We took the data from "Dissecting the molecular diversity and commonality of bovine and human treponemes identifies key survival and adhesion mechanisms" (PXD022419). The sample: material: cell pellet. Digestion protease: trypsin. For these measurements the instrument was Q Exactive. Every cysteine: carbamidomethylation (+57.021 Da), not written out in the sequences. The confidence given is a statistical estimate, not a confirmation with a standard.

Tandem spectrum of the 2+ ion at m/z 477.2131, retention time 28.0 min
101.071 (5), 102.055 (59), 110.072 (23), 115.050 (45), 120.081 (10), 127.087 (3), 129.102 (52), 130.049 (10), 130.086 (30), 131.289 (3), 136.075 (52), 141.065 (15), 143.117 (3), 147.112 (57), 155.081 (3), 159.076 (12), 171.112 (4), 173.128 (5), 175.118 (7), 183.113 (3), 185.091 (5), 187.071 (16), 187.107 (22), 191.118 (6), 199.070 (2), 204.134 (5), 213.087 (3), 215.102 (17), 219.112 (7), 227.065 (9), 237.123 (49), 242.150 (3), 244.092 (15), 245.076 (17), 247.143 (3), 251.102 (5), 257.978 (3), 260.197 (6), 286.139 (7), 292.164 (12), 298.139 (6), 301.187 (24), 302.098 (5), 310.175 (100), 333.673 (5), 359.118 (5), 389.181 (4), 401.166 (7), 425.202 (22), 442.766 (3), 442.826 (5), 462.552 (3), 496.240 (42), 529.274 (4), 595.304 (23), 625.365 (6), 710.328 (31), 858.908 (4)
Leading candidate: GGEDVADYK [99%]
Formula: C40H60N10O17
Intensity explained: 73%
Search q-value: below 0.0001
Protein match: Glycine/betaine/sarcosine/D-proline reductase family selenoprotein B (HMPREF9195_00486, A0AA87TFR0)
Location: 16-24
Measured neutral mass: 952.412 Da
Order not shown by the fragments: none
Fragment annotation:
101.071 5 unassigned
102.055 59 imm(E)
110.072 23 unassigned
115.050 45 b2
120.081 10 unassigned
127.087 3 unassigned
129.102 52 y1-H2O
130.049 10 unassigned
130.086 30 y1-NH3
131.289 3 unassigned
136.075 52 imm(Y)
141.065 15 unassigned
143.117 3 VA-CO internal
147.112 57 y1
155.081 3 unassigned
159.076 12 GE-CO internal
171.112 4 VA internal
173.128 5 unassigned
175.118 7 unassigned
183.113 3 unassigned
185.091 5 unassigned
187.071 16 GE internal
187.107 22 DV-CO internal
191.118 6 unassigned
199.070 2 unassigned
204.134 5 unassigned
213.087 3 unassigned
215.102 17 DV internal
219.112 7 unassigned
227.065 9 ED-H2O internal
237.123 49 unassigned
242.150 3 unassigned
244.092 15 b3
245.076 17 ED internal
247.143 3 unassigned
251.102 5 unassigned
257.978 3 unassigned
260.197 6 unassigned
286.139 7 DVA internal
292.164 12 y2-H2O
298.139 6 unassigned
301.187 24 unassigned
302.098 5 GED internal
310.175 100 y2
333.673 5 unassigned
359.118 5 b4
389.181 4 unassigned
401.166 7 GEDV internal
425.202 22 y3
442.766 3 unassigned
442.826 5 unassigned
462.552 3 unassigned
496.240 42 y4
529.274 4 unassigned
595.304 23 y5
625.365 6 unassigned
710.328 31 y6
858.908 4 unassigned